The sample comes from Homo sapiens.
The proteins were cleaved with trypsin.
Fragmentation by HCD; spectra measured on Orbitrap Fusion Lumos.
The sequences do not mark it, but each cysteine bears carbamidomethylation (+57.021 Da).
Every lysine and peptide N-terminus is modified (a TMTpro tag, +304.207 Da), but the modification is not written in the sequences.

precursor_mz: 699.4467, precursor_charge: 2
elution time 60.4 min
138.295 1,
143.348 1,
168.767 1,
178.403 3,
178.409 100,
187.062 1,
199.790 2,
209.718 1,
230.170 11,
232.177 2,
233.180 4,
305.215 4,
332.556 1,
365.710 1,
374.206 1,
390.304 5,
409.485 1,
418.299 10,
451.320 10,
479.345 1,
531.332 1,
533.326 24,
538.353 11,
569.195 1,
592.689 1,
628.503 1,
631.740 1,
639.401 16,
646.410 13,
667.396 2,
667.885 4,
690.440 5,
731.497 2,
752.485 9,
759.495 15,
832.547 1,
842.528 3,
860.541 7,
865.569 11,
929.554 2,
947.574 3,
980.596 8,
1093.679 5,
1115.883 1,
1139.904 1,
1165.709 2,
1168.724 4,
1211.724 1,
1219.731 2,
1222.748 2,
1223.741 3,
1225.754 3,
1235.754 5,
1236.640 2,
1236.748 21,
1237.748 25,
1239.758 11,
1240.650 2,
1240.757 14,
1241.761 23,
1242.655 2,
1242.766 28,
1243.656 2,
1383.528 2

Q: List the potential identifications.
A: LDLLTSK
Est. probability: 99%

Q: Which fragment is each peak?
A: intact tag = 305.22, a(1) = 390.30, b(1) = 418.30, y(1) = 451.32, b(2) = 533.33, y(2) = 538.35, y(3) = 639.40, b(3) = 646.41, parent-H2O++ = 690.44, a(4) = 731.50, y(4) = 752.49, b(4) = 759.50, a(5) = 832.55, b(5)-H2O = 842.53, b(5) = 860.54, y(5) = 865.57, b(6) = 947.57, y(6) = 980.60

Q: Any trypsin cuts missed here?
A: Missed cleavages: none.